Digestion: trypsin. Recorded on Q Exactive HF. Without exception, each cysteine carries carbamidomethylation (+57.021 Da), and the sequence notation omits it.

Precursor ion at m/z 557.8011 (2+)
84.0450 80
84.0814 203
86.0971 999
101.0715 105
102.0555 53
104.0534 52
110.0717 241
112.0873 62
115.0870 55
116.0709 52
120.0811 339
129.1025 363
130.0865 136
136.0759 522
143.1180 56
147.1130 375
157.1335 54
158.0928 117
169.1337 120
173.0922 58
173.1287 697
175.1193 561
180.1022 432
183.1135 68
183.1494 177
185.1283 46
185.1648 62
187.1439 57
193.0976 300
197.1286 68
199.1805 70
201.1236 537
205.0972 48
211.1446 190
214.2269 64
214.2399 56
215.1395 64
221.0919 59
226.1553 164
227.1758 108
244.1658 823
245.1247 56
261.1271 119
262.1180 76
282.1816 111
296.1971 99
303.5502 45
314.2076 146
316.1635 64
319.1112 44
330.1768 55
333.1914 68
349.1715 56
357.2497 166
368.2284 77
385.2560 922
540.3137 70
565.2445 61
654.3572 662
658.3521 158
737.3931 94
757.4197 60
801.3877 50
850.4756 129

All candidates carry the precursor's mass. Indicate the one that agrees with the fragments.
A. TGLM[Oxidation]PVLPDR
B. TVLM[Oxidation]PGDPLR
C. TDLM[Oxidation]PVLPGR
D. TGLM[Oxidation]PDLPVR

B, sequence TVLM[Oxidation]PGDPLR. Matched fragment ions of the b and y series: 1 for A, 6 for B, 1 for C and 1 for D.

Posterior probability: 99%
Ion assignments:
m/z 86.0971: imm. L/I
m/z 104.0534: imm. M
m/z 112.0873: imm. R-NH3
m/z 158.0928: y1-NH3
m/z 173.1287: a2
m/z 175.1193: y1
m/z 183.1135: b2-H2O
m/z 183.1494: internal-PL-CO
m/z 201.1236: b2
m/z 211.1446: internal-PL
m/z 261.1271: internal-LM[Oxidation]
m/z 296.1971: b3-H2O
m/z 314.2076: b3
m/z 368.2284: y3-NH3
m/z 385.2560: y3
m/z 654.3572: y6
m/z 737.3931: y7-CH4SO
m/z 801.3877: y7
m/z 850.4756: y8-CH4SO